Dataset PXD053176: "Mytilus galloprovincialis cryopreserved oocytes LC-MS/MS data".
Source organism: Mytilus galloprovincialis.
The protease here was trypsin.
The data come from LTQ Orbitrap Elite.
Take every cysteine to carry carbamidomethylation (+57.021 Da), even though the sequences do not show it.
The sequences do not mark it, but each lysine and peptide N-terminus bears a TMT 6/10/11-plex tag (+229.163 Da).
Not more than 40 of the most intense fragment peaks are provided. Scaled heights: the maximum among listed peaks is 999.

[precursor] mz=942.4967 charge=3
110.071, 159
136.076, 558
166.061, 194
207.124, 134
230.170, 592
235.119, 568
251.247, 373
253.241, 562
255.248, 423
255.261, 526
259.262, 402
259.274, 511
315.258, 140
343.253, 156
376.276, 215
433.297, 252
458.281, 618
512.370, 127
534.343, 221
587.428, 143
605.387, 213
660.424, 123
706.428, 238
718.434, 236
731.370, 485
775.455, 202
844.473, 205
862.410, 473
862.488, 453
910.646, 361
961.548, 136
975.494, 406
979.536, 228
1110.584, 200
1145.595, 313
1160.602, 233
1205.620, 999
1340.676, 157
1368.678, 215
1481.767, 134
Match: ICNNMLLGISMIGTSEAMNLGK, good, 90%
Modifications: only the fixed ones
Elemental formula: C114[13C]8H211N29[15N]2O36S4
Mass error: -1.5 ppm
Cleavages seen: 8 of 21
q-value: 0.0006
Organism: Mytilus galloprovincialis
Residues the ladder does not order: C2-N4, L7-G8, I9-M18, N19-L20
Annotated peaks: intact tag = 230.170, a1 = 315.258, b1 = 343.253, y1 = 376.276, y2 = 433.297, y4 = 660.424, b4 = 731.370, b5 = 862.410, b6 = 975.494, b8 = 1145.595